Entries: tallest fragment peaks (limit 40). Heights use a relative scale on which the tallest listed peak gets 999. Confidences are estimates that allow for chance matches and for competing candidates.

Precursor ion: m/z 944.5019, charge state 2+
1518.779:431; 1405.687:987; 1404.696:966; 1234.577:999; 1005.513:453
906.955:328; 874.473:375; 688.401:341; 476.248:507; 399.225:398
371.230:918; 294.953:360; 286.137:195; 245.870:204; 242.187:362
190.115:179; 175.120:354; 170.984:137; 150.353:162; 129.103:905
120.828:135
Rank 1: LKELGINN(+0.98)MGELVSVDR (probable); LKELGIN(+0.98)NMGELVSVDR (unlikely)
The doubt is over which residue is modified.
Mods: deamidation on N8 | Formula: C80H138N22O28S | Calculated monoisotopic mass: 1886.9772 Da | Precursor error: +6.4 ppm | Matched intensity: 69% | Source protein: Leucine-rich repeat neuronal protein 1 (LRRN1, Q6UXK5) | Location: 289-305 | Taxon: Homo sapiens | Neutral mass: 1886.989 Da
Assigned peaks (top candidate): 175.120 = y1+, 242.187 = b2+, 371.230 = b3+, 399.225 = internal GELV, 476.248 = y4+, 688.401 = y6+, 874.473 = y8+, 1005.513 = y9+, 1234.577 = y11+, 1404.696 = y13+, 1405.687 = y13+ iso1

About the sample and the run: The sample was taken from Homo sapiens. Proteolysis was carried out with trypsin. The spectra were recorded with HCD fragmentation.